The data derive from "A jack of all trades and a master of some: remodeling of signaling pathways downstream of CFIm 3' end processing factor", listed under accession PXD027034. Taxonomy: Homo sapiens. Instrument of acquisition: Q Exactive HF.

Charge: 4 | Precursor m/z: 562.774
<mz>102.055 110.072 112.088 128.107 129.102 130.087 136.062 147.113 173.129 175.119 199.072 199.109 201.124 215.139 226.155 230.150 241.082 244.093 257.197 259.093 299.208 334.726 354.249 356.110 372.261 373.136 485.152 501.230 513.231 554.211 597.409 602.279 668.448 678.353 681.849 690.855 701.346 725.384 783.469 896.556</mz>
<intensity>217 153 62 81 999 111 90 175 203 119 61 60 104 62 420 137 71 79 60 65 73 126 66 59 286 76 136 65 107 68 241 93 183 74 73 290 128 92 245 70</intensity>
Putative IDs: unidentified
Observed mass: 2247.067 Da